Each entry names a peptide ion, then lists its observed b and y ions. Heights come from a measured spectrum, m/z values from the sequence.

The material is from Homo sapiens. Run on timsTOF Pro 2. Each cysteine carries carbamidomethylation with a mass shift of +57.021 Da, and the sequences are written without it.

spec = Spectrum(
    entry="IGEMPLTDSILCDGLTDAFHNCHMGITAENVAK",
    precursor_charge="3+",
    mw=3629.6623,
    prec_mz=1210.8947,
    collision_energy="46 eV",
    peak_mz=[1093.510, 1151.023, 1094.008, 1445.665, 641.333, 791.367, 857.407, 732.389, 431.196, 1600.744, 1600.711, 528.249],
    rel=[100, 78, 76, 73, 64, 60, 53, 52, 42, 42, 40, 8],
    ann=["y20++", "y21++", "b20++", "b13", "b6", "y14++", "b8", "y7", "b4", "y29++", "b29++", "b5"]
)

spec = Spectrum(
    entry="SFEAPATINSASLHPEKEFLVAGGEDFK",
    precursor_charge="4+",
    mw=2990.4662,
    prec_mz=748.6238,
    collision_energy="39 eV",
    peak_mz=[411.703, 817.409, 734.870, 409.208, 1211.594, 652.294, 822.399, 670.348, 1089.521, 908.467, 435.187, 1088.039, 603.277, 723.331, 704.325, 1230.624, 1144.582, 364.150, 1031.018, 1082.552, 1339.689, 1279.150, 235.108, 1176.553, 783.396, 935.483, 1565.785, 1170.597],
    rel=[100, 87, 74, 70, 65, 63, 63, 59, 59, 58, 53, 53, 50, 47, 47, 44, 44, 43, 43, 42, 42, 38, 37, 33, 32, 23, 21, 18],
    ann=["y8++", "b8", "y13++", "y3", "y11", "y6", "y8", "y12++", "b11", "y16++", "b4", "y20++", "b6", "y7", "b7", "y23++", "y21++", "b3", "y19++", "y10", "y12", "y24++", "b2", "b12", "y14++", "y9", "y14", "b22++"]
)

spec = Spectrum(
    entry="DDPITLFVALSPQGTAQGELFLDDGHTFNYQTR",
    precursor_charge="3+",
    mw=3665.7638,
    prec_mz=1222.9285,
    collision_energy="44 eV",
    peak_mz=[972.504, 1291.599, 1383.660, 1085.588, 1248.083, 1348.141, 542.246, 802.398, 1172.620, 655.330, 1123.528, 901.467, 1107.016],
    rel=[100, 98, 94, 72, 66, 65, 58, 54, 54, 40, 32, 25, 8],
    ann=["b9", "y23++", "y25++", "b10", "y22++", "y24++", "b5", "b7", "b11", "b6", "y9", "b8", "y19++"]
)

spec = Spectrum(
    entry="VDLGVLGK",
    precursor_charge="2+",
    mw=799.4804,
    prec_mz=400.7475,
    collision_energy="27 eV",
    peak_mz=[701.419, 473.308, 317.218, 204.134, 586.392, 385.208, 597.361, 416.287],
    rel=[100, 51, 37, 31, 31, 22, 17, 12],
    ann=["y7", "y5", "y3", "y2", "y6", "b4", "b6", "y4"]
)